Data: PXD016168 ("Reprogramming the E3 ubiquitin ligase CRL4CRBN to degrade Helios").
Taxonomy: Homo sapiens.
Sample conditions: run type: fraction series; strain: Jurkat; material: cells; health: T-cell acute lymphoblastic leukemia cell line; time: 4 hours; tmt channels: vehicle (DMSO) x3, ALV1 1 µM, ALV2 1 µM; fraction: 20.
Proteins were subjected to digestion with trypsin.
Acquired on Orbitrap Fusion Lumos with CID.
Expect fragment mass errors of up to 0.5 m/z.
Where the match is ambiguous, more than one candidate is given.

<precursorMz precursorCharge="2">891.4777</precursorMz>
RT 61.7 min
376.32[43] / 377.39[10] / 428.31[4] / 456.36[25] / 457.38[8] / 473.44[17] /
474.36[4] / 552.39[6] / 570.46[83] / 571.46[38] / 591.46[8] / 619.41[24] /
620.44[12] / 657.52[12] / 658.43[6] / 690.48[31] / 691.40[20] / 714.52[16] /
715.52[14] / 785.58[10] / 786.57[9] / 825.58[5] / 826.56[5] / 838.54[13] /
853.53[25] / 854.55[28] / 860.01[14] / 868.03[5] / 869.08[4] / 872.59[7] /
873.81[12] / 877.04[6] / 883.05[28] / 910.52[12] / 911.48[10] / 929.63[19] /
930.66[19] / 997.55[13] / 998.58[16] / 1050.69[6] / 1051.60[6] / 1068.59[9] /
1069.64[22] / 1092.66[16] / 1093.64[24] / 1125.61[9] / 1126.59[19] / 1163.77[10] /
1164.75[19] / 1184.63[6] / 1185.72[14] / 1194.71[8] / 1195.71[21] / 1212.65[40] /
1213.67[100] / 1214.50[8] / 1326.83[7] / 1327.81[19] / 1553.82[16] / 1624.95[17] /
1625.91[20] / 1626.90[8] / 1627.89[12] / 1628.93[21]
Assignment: [+229.1629]-PEYAYGSAGSPPK[+229.1629]
Assignment confidence: near certain
Elemental formula: C76[13C]8H126N16[15N]2O24; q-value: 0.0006; Protein match: Peptidyl-prolyl cis-trans isomerase FKBP4 (FKBP4, Q02790); Location: 109-121; Order not shown by the fragments: P1-E2
Fragment assignments: 376.32 -> y(1), 377.39 -> y(1) 13C, 428.31 -> a(2), 456.36 -> b(2), 457.38 -> b(2) 13C, 473.44 -> y(2), 474.36 -> y(2) 13C, 552.39 -> y(3)-H2O, 570.46 -> y(3), 571.46 -> y(3) 13C, 591.46 -> a(3), 619.41 -> b(3), 620.44 -> b(3) 13C, 657.52 -> y(4), 658.43 -> y(4) 13C, 690.48 -> b(4), 714.52 -> y(5), 785.58 -> y(6), 825.58 -> a(5), 853.53 -> b(5), 854.55 -> y(7)-H2O, 872.59 -> y(7), 910.52 -> b(6), 929.63 -> y(8), 997.55 -> b(7), 1050.69 -> b(8)-H2O, 1051.60 -> b(8)-NH3, 1068.59 -> b(8), 1092.66 -> y(9), 1125.61 -> b(9), 1163.77 -> y(10), 1184.63 -> a(10), 1194.71 -> b(10)-H2O, 1212.65 -> b(10), 1326.83 -> y(11)